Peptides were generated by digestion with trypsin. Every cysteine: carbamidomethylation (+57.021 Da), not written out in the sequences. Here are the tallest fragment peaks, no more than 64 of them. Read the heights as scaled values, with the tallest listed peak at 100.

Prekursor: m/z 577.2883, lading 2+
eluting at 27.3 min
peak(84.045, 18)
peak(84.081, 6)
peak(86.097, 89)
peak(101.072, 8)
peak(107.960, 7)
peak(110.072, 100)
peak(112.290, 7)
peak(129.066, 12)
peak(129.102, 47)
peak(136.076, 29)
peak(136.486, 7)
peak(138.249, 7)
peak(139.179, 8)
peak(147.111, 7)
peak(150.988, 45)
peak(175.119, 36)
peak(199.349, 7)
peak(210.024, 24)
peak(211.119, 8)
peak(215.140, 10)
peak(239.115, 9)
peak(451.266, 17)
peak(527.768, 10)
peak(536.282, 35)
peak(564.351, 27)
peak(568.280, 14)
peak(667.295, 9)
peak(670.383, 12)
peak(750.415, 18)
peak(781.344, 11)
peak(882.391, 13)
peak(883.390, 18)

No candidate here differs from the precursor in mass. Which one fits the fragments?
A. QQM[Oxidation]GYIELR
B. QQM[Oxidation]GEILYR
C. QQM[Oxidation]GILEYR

Choice B, QQM[Oxidation]GEILYR. Matches (b and y ions) = 2 for A, 4 for B and 2 for C.

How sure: 98%
Fragment annotation: 175.12 = y1, 451.27 = y3, 564.35 = y4, 750.42 = y6, 239.12 = b2-H2O, 101.07 = a1, 568.28 = precursor-H2O++, 84.05 = immonium E-H2O, 86.10 = immonium L/I, 136.08 = immonium Y